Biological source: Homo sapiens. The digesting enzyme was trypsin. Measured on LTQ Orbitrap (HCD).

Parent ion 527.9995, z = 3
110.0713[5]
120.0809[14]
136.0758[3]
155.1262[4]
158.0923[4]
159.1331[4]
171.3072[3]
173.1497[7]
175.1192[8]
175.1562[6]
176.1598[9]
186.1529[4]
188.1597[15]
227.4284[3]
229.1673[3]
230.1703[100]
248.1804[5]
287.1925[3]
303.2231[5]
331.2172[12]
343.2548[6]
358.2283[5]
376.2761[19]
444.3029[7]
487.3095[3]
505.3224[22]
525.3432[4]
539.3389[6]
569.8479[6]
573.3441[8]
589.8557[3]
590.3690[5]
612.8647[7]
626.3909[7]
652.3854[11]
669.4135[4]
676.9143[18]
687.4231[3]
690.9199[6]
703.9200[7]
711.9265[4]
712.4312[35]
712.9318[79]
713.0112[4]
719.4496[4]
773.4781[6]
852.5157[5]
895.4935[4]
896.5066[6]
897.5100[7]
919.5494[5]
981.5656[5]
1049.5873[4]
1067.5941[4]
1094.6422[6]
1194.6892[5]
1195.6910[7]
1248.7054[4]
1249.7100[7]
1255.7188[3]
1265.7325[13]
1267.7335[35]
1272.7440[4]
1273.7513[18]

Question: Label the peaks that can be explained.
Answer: 376.28 -> y1, 505.32 -> y2, 652.39 -> y3, 569.85 -> y5(2+), 626.39 -> y6(2+), 331.22 -> b1, 444.30 -> b2, 573.34 -> b3, 539.34 -> b5(2+), 487.31 -> y2-H2O, 303.22 -> a1, 120.08 -> immonium F, 230.17 -> intact tag

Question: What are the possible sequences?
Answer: [+229.1629]-TIEK[+229.1629]FEK[+229.1629] [high, 99%]

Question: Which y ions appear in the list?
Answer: y1, y2, y3, y5 and y6.

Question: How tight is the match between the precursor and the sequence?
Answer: Calculated m/z 527.9988 implies an error of +1.3 ppm.